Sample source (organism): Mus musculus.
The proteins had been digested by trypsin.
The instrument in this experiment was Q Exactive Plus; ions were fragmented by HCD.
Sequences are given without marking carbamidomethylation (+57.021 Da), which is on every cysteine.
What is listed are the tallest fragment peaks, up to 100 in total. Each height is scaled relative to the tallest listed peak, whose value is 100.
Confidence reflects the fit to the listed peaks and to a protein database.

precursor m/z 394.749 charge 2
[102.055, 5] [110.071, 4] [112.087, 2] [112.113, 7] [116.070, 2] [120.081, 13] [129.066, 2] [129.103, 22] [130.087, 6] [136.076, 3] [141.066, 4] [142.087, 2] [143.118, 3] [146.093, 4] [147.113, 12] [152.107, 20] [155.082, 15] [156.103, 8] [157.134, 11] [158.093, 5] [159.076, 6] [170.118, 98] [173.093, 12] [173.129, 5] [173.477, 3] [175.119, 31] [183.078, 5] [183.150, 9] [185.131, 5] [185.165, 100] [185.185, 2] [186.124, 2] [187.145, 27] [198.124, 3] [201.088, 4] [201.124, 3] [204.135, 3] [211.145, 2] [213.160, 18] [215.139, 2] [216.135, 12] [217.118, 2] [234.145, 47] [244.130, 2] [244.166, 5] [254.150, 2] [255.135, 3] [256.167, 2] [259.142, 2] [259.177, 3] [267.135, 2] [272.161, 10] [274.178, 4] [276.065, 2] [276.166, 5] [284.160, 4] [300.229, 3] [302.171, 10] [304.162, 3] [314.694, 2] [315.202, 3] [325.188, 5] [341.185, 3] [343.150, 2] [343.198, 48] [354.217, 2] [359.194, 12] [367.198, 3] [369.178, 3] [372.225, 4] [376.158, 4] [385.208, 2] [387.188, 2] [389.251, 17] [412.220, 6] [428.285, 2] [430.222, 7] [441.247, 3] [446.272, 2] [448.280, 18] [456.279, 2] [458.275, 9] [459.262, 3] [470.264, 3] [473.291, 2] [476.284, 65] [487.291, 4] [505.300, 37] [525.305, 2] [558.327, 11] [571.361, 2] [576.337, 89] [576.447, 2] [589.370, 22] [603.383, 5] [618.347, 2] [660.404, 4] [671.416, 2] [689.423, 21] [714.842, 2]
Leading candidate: VLAGK[hydroxyisobutyryl]SK (prob. 90%)
Modified residues: hydroxyisobutyrylation on K5
Theoretical neutral mass: 787.4804 Da
Matched intensity: 44%
Backbone bonds with an ion: 6 of 6
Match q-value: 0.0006
Observed mass: 787.483 Da
Residues the ladder does not order: none
Explained peaks: 147.113 -> y1 | 234.145 -> y2 | 448.280 -> y3 | 505.300 -> y4 | 576.337 -> y5 | 689.423 -> y6 | 213.160 -> b2 | 129.103 -> y1-18 | 130.087 -> y1-17 | 216.135 -> y2-18 | 217.118 -> y2-17 | 487.291 -> y4-18 | 558.327 -> y5-18 | 671.416 -> y6-18 | 185.165 -> a2 | 341.185 -> internal GK[hydroxyisobutyryl]S-18 | 343.198 -> internal AGK[hydroxyisobutyryl] | 359.194 -> internal GK[hydroxyisobutyryl]S | 456.279 -> internal LAGK[hydroxyisobutyryl]